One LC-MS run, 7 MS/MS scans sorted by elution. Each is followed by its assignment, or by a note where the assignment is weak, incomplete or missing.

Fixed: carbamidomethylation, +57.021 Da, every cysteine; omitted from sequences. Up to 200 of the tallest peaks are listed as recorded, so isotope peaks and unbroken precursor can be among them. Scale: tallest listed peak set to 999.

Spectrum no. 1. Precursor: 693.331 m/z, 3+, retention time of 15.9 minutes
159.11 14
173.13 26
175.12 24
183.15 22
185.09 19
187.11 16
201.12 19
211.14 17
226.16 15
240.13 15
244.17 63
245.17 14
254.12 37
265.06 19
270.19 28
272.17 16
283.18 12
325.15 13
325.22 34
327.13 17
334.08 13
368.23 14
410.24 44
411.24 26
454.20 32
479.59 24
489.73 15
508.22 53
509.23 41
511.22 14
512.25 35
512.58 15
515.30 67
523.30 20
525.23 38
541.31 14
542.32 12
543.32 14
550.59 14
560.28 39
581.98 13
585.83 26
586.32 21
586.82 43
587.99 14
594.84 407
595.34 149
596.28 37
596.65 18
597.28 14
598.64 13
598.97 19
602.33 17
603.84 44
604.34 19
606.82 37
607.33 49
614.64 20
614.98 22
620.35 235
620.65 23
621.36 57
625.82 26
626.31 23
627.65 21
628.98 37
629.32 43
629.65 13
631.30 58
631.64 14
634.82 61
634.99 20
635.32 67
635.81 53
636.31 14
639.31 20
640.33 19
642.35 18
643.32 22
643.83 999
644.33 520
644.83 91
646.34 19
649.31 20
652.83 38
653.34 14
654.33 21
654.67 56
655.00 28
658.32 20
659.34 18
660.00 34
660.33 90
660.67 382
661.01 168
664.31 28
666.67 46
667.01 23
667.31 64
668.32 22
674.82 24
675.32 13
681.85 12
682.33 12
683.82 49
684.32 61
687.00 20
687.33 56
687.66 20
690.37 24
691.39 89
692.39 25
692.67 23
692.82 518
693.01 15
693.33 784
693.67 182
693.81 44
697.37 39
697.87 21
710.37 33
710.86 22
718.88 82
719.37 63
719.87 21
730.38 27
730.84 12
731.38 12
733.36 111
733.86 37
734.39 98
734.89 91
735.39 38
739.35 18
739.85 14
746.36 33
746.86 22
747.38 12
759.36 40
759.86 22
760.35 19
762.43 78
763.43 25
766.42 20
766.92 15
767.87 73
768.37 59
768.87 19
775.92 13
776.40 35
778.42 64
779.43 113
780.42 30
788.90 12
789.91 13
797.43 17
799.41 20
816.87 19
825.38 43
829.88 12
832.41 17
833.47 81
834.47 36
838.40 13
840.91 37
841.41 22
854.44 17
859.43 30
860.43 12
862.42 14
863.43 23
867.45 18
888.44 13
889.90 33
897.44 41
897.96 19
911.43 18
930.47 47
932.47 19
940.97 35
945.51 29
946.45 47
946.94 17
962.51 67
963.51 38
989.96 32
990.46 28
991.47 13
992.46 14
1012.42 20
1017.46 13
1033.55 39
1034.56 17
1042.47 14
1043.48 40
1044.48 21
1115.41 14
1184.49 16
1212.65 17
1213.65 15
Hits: {"SPS[Phospho]QEPSAPGKAEAVGEQAR picked at isotope +2": "speculative, 35%", "S[Phospho]PSQEPSAPGKAEAVGEQAR picked at isotope +2": "speculative, 25%"}
The fragments leave the site open.
Precursor neutral mass: 2076.971 Da (M+2 peak)
Marked peaks for the first candidate: 175.12: y(1); 560.28: y(5); 659.34: y(6); 730.38: y(7); 859.43: y(8); 930.47: y(9); 1212.65: y(12); 606.82: y(12)^2; 642.35: y(13)^2; 734.39: y(15)^2; 185.09: b(2); 789.91: y(16)-18^2; 897.44: y(18)-98^2; 254.12: b(3)-98; 334.08: b(3)-18; 511.22: b(5)-98; 660.00: precursor-98^3; 607.33: y(12)^2+i; 731.38: y(7)+i; 734.89: y(15)^2+i; 735.39: y(15)^2+2i; 860.43: y(8)+i; 1213.65: y(12)+i

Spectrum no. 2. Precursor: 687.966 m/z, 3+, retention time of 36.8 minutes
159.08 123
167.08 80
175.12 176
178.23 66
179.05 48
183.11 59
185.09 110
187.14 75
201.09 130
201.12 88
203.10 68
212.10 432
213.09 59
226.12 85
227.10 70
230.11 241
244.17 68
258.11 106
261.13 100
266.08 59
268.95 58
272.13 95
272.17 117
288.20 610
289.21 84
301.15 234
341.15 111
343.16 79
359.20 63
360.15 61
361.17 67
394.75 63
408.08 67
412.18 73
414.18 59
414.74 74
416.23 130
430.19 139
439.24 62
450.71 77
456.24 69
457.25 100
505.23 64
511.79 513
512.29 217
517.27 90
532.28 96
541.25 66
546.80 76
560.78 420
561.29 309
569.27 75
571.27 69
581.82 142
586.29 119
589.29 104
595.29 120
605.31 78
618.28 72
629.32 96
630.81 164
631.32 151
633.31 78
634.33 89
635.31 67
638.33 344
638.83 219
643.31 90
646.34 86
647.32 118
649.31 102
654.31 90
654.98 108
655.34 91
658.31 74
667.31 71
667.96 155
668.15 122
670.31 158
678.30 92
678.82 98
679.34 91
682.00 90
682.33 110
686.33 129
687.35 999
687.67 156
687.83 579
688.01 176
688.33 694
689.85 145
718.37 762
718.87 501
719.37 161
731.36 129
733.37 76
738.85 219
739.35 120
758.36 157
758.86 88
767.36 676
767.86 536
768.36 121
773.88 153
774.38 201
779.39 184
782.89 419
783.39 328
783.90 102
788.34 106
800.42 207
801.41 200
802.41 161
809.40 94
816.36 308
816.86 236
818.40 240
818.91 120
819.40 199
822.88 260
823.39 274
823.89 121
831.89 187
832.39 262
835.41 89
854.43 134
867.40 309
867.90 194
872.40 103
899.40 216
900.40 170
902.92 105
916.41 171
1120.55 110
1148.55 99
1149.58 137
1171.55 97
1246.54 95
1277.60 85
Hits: {"ASAAEGSEAS[Phospho]PPS[Phospho]LRSDLR picked at isotope +1": "tentative, 55%", "ASAAEGSEAS[Phospho]PPSLRS[Phospho]DLR picked at isotope +1": "tentative, 45%"}
The fragments leave the site open.
Protein: Kelch repeat and BTB domain-containing protein 11 (Kbtbd11, Q8BNW9); Protein positions: 61-79; Precursor neutral mass: 2060.876 Da (M+1 peak)
Marked peaks for the first candidate: 175.12: y(1); 288.20: y(2); 1120.55: y(9); 560.78: y(9)^2; 816.36: y(14)^2; 159.08: b(2); 230.11: b(3); 301.15: b(4); 430.19: b(5); 414.74: y(7)-98^2; 511.79: y(9)-98^2; 595.29: y(10)-98^2; 630.81: y(11)-98^2; 738.85: y(13)-98^2; 767.36: y(14)-98^2; 831.89: y(15)-98^2; 867.40: y(16)-98^2; 902.92: y(17)-98^2; 212.10: b(3)-18; 412.18: b(5)-18; 654.98: precursor-98^3; 258.11: internal AEG; 272.13: internal AAE; 289.21: y(2)+i; 512.29: y(9)-98^2+i; 561.29: y(9)^2+i; 739.35: y(13)-98^2+i; 767.86: y(14)-98^2+i; 768.36: y(14)-98^2+2i; 816.86: y(14)^2+i; 832.39: y(15)-98^2+i

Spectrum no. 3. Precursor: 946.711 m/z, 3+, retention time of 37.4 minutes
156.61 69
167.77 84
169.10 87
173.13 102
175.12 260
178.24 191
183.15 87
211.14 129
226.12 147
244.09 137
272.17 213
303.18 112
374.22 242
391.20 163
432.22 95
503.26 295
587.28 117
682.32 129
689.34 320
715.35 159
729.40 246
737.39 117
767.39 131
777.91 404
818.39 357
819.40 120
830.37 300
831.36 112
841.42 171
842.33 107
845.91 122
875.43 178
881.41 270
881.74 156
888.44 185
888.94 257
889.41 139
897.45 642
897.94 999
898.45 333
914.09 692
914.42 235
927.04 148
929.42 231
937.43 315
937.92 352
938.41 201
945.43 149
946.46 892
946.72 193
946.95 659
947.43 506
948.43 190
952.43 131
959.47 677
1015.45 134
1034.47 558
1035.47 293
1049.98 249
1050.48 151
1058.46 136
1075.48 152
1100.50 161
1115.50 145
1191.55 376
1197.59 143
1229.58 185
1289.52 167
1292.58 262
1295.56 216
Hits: {"AERETQDS[Phospho]GSGNDDGGFSEEWEAQR picked at isotope +1": "tentative, 45%", "AERETQDSGS[Phospho]GNDDGGFSEEWEAQR picked at isotope +1": "tentative, 40%"}
The fragments leave the site open.
Protein: Presenilin-1 (Psen1, P49769); Protein positions: 320-344; Precursor neutral mass: 2837.111 Da (M+1 peak)
Marked peaks for the first candidate: 175.12: y(1); 303.18: y(2); 374.22: y(3); 503.26: y(4); 689.34: y(5); 818.39: y(6); 1034.47: y(8); 1295.56: y(11); 587.28: b(5); 715.35: b(6); 830.37: b(7); 929.42: y(7)-18; 1035.47: y(8)+i

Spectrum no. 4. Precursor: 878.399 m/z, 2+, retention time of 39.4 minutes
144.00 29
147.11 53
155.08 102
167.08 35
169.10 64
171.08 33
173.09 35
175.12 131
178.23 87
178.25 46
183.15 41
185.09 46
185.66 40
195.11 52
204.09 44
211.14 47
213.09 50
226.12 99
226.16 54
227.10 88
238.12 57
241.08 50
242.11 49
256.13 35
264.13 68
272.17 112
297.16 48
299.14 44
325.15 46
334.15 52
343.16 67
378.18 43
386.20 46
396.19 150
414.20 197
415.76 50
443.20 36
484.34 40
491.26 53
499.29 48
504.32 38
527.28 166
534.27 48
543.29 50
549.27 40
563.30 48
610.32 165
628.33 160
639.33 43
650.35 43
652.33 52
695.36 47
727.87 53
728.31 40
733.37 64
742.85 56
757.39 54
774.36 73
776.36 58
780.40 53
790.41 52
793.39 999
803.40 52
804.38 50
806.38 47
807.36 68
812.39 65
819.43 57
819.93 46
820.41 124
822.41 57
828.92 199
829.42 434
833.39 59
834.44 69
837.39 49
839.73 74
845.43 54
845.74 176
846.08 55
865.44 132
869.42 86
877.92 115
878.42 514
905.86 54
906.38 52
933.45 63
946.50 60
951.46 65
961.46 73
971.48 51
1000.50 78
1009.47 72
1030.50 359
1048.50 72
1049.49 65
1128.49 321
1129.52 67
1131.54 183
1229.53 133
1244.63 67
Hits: {"PGSTAITPGT[Phospho]PPSYSSR": "firm, 99%"}
Modified residues: phosphorylation on T10; Bonds covered: 8 of 16; Protein: Microtubule-associated protein 2 (Map2, P20357); Protein positions: 1600-1616; Precursor neutral mass: 1754.783 Da
Marked peaks: 175.12: y(1); 793.39: y(7); 1128.49: y(10); 1229.53: y(11); 155.08: b(2); 242.11: b(3); 343.16: b(4); 414.20: b(5); 527.28: b(6); 628.33: b(7); 776.36: y(7)-17; 933.45: y(9)-98; 1030.50: y(10)-98; 1131.54: y(11)-98; 1244.63: y(12)-98; 325.15: b(4)-18; 396.19: b(5)-18; 610.32: b(7)-18; 865.44: b(10)-98; 386.20: a(5); 499.29: a(6); 829.42: precursor-98^2; 167.08: internal PS-18; 173.09: internal TA; 185.09: internal PS; 195.11: internal PP; 238.12: internal TPG-18; 256.13: internal TPG

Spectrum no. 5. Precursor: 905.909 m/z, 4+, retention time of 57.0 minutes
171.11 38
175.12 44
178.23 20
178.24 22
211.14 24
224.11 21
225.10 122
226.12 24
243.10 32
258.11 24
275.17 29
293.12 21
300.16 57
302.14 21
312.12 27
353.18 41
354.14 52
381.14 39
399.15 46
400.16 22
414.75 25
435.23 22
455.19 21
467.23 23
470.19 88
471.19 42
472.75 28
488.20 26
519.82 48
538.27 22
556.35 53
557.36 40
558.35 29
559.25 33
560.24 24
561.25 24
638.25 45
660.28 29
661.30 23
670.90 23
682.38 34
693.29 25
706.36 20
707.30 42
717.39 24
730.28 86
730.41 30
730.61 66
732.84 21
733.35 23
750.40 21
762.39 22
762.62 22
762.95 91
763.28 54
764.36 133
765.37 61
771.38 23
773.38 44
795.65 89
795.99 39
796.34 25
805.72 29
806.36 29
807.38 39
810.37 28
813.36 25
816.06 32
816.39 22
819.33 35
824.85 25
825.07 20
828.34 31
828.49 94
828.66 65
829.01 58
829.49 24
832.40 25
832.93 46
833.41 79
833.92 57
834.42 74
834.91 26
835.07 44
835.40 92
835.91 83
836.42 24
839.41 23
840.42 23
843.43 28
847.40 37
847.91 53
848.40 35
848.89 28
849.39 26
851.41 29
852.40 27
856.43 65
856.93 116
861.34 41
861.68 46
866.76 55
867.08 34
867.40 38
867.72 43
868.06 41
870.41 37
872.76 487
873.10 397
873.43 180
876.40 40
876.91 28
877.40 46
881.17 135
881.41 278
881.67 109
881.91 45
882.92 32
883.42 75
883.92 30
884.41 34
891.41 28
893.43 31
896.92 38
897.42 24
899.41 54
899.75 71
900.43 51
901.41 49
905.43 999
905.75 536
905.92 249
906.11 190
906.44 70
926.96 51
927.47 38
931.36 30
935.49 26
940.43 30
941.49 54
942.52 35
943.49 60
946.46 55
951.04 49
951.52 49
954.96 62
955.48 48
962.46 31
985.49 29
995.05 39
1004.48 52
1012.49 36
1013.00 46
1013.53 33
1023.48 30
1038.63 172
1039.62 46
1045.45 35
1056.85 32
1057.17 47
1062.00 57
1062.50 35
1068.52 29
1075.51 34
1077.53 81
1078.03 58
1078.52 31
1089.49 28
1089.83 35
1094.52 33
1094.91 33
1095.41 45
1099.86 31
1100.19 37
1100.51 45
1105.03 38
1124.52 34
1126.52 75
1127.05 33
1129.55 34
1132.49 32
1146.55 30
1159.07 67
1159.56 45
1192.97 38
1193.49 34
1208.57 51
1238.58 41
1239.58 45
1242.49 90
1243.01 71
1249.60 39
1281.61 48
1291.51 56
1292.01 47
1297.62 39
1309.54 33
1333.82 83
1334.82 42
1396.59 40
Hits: {"SHETDGGS[Phospho]AHGDEEDDGPHFEPVVPLPDKIEVK picked at isotope +1": "speculative, 35%", "SHET[Phospho]DGGSAHGDEEDDGPHFEPVVPLPDKIEVK picked at isotope +1": "speculative, 30%"}
The fragments leave the site open.
Precursor neutral mass: 3619.607 Da (M+1 peak)
Marked peaks for the first candidate: 828.49: y(7); 414.75: y(7)^2; 1038.63: y(9); 519.82: y(9)^2; 1333.82: y(12); 951.04: y(17)^2; 835.40: y(22)^3; 1089.49: y(30)^3; 1132.49: y(31)^3; 225.10: b(2); 354.14: b(3); 455.19: b(4); 670.90: b(19)^3; 762.95: b(21)^3; 1291.51: b(24)^2; 861.34: b(24)^3; 1396.59: b(26)^2; 942.52: y(17)-17^2; 1094.91: b(21)-98^2; 1192.97: b(23)-98^2; 1242.49: b(24)-98^2; 881.17: precursor-98^4; 901.41: precursor-17^4; 682.38: internal PDKIEV; 763.28: b(21)^3+i; 829.49: y(7)+i; 861.68: b(24)^3+i; 881.41: precursor-98^4+i; 881.67: precursor-98^4+2i; 1089.83: y(30)^3+i; 1095.41: b(21)-98^2+i; 1292.01: b(24)^2+i; 1334.82: y(12)+i

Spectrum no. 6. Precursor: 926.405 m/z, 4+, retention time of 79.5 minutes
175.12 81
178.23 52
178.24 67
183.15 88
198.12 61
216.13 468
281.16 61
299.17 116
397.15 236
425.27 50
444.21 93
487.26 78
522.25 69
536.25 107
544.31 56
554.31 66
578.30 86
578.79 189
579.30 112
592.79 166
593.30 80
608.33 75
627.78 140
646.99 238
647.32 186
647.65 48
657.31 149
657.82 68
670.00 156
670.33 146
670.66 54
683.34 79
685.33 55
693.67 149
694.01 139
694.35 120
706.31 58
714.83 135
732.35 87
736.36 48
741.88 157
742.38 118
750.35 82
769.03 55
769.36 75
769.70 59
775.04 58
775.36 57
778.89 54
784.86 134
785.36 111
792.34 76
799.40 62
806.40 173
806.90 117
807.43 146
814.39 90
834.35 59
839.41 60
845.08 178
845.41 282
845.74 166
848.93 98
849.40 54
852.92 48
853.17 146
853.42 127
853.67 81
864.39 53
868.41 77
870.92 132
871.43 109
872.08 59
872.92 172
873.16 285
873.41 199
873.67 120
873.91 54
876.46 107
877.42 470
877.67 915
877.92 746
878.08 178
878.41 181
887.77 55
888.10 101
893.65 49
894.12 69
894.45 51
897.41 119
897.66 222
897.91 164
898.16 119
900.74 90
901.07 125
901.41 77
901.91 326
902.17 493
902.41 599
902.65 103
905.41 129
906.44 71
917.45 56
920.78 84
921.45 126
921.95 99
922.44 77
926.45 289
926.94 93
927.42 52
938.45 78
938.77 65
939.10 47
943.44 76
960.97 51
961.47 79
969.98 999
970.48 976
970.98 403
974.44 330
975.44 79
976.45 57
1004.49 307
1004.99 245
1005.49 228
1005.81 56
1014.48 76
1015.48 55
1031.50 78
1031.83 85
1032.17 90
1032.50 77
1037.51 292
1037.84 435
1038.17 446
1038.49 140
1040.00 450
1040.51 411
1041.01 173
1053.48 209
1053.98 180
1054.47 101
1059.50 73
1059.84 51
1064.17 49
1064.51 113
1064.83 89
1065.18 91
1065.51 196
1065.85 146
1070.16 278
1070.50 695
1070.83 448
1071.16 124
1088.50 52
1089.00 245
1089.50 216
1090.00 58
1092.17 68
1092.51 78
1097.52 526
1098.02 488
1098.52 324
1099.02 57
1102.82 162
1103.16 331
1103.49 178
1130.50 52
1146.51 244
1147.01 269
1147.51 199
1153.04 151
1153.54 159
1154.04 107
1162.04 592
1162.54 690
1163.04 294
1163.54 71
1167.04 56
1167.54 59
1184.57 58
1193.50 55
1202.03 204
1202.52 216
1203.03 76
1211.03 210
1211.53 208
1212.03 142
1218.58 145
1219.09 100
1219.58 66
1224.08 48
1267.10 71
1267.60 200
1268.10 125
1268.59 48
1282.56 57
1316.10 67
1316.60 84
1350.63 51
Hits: {"SKT[Phospho]PPSNLS[Phospho]PIEDAS[Phospho]PTEELRQAAEMEELHR": "tentative, 60%", "S[Phospho]KTPPSNLS[Phospho]PIEDAS[Phospho]PTEELRQAAEMEELHR": "speculative, 35%"}
The fragments leave the site open.
Protein: Protein bassoon (Bsn, O88737); Protein positions: 1100-1130; Precursor neutral mass: 3701.591 Da
Marked peaks for the first candidate: 175.12: y(1); 425.27: y(3); 554.31: y(4); 683.34: y(5); 814.39: y(6); 943.44: y(7); 1014.48: y(8); 685.33: y(11)^2; 741.88: y(12)^2; 806.40: y(13)^2; 870.92: y(14)^2; 921.45: y(15)^2; 969.98: y(16)^2; 646.99: y(16)^3; 1053.48: y(17)^2; 1089.00: y(18)^2; 1146.51: y(19)^2; 1211.03: y(20)^2; 1316.10: y(22)^2; 1102.82: y(28)^3; 216.13: b(2); 397.15: b(3); 792.34: b(7); 905.41: b(8); 1282.56: b(11); 706.31: b(12)^2; 960.97: y(16)-18^2; 961.47: y(16)-17^2; 1004.49: y(17)-98^2; 1040.00: y(18)-98^2; 1097.52: y(19)-98^2; 1162.04: y(20)-98^2; 1202.03: y(20)-18^2; 1218.58: y(21)-98^2; 1267.10: y(22)-98^2; 198.12: b(2)-18; 299.17: b(3)-98; 807.43: b(8)-98; 444.21: b(8)-18^2; 974.44: b(9)-98; 536.25: b(10)-98^2; 1184.57: b(11)-98; 592.79: b(11)-98^2; 657.31: b(12)-98^2; 714.83: b(13)-98^2; 750.35: b(14)-98^2; 877.42: a(8); 901.91: precursor-98^4; 593.30: b(11)-98^2+i; 647.32: y(16)^3+i; 647.65: y(16)^3+2i; 657.82: b(12)-98^2+i; 742.38: y(12)^2+i; 806.90: y(13)^2+i; 871.43: y(14)^2+i; 902.17: precursor-98^4+i; 902.41: precursor-98^4+2i; 902.65: precursor-98^4+3i; 921.95: y(15)^2+i; 922.44: y(15)^2+2i; 970.48: y(16)^2+i; 970.98: y(16)^2+2i; 975.44: b(9)-98+i; 976.45: b(9)-98+2i; 1004.99: y(17)-98^2+i; 1005.49: y(17)-98^2+2i; 1040.51: y(18)-98^2+i; 1041.01: y(18)-98^2+2i; 1053.98: y(17)^2+i; 1054.47: y(17)^2+2i; 1089.50: y(18)^2+i; 1090.00: y(18)^2+2i; 1098.02: y(19)-98^2+i; 1098.52: y(19)-98^2+2i; 1099.02: y(19)-98^2+3i; 1103.16: y(28)^3+i; 1103.49: y(28)^3+2i; 1147.01: y(19)^2+i; 1147.51: y(19)^2+2i; 1162.54: y(20)-98^2+i; 1163.04: y(20)-98^2+2i; 1163.54: y(20)-98^2+3i; 1202.52: y(20)-18^2+i; 1203.03: y(20)-18^2+2i; 1211.53: y(20)^2+i; 1212.03: y(20)^2+2i; 1219.09: y(21)-98^2+i; 1267.60: y(22)-98^2+i; 1268.10: y(22)-98^2+2i; 1316.60: y(22)^2+i

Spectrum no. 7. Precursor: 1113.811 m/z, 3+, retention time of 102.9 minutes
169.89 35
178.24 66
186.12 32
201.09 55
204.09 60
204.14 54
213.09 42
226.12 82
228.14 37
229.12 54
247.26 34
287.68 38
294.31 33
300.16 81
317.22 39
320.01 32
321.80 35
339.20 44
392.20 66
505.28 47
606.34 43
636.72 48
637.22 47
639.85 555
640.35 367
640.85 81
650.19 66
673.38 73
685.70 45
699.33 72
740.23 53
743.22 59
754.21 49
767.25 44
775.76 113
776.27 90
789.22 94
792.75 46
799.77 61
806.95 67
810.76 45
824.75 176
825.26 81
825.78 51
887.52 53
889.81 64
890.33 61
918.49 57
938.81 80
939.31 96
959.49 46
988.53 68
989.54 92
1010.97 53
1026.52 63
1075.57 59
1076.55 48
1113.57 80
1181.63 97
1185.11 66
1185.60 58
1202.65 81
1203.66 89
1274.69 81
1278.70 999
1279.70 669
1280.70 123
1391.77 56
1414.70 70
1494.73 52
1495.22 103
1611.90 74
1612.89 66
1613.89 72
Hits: {"YDPDS[Phospho]GHDS[Phospho]GAEDAAVEALPPFAFLTIGMGK picked at isotope +1": "good, 90%"}
Modified residues: phosphorylation on S5 and phosphorylation on S9; Bonds covered: 9 of 30; Protein: Tripartite motif-containing protein 46 (Trim46, Q7TNM2); Protein positions: 630-660; Precursor neutral mass: 3338.411 Da (M+1 peak)
Marked peaks: 204.14: y(2); 392.20: y(4); 505.28: y(5); 1181.63: y(11); 1278.70: y(12); 639.85: y(12)^2; 1391.77: y(13); 789.22: b(14)^2; 824.75: b(15)^2; 938.81: b(17)^2; 186.12: y(2)-18; 740.23: b(14)-98^2; 775.76: b(15)-98^2; 889.81: b(17)-98^2; 201.09: internal AE; 213.09: internal DP; 229.12: internal VE; 300.16: internal AVE; 673.38: internal PPFAFL; 640.35: y(12)^2+i; 640.85: y(12)^2+2i; 776.27: b(15)-98^2+i; 825.26: b(15)^2+i; 939.31: b(17)^2+i; 1279.70: y(12)+i; 1280.70: y(12)+2i

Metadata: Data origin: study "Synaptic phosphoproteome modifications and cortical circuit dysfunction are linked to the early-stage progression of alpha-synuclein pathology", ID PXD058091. Taxon: Mus musculus. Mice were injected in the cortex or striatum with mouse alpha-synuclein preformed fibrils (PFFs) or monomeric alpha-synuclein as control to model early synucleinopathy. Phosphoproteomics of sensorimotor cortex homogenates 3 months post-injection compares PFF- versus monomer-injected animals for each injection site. Cortex homogenized in ammonium bicarbonate with inhibitors, acetone precipitated, reduced/alkylated (iodoethanol), barocycler trypsin digestion, C18 desalting, PolyMAC phosphopeptide enrichment; nanoLC C18 160-min gradient, Orbitrap Fusion Lumos DDA HCD. The sample: strain: C57; material: sensorimotor cortex homogenate; treatment: alpha-synuclein preformed fibrils; time: 3 months post-injection; extract: phosphopeptide enrichment (PolyMAC). Enzyme: trypsin. Run on Orbitrap Fusion Lumos, fragmented with HCD.